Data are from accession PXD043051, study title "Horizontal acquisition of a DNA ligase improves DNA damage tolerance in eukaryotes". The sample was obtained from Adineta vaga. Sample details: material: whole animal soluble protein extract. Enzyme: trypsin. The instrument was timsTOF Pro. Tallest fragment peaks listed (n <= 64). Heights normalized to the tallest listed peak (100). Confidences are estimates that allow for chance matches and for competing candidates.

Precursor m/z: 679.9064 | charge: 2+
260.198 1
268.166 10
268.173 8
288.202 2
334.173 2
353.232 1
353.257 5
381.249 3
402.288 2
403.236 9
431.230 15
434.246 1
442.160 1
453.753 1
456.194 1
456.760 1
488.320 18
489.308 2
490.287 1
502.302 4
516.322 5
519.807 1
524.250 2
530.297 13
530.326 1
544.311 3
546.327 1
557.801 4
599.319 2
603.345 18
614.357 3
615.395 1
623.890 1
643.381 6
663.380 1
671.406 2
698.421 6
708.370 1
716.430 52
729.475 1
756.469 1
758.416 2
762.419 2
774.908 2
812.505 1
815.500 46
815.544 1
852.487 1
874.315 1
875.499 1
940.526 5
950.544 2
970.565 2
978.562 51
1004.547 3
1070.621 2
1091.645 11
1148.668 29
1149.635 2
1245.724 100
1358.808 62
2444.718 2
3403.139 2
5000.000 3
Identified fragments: [(288.202, "y2 +IR"), (488.320, "y4 +SI"), (603.345, "y5 +D"), (716.430, "y6 +I"), (815.500, "y7 +V"), (978.562, "y8 +Y"), (1091.645, "y9 +L"), (546.327, "y9^2"), (1148.668, "y10 +G"), (1245.724, "y11 +P"), (268.166, "b3 +IPG"), (381.249, "b4 +L"), (544.311, "b5 +Y"), (643.381, "b6 +V"), (756.469, "b7 +I"), (698.421, "y6-H2O"), (614.357, "y11-H2O^2"), (353.257, "a4"), (1358.808, "precursor"), (431.230, "int(PGLY)"), (489.308, "int(LYVI)"), (530.297, "int(PGLYV)")]
What it could be:
1. IPGLYVIDSIIR - 99%
PTMs: none
Formula: C64H107N15O17
Monoisotopic mass: 1357.7969 Da
Error: +1.0 ppm
Explained intensity: 83%
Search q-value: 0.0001
Neutral mass: 1357.798 Da
Residues the ladder does not order: S9-I10, I11-R12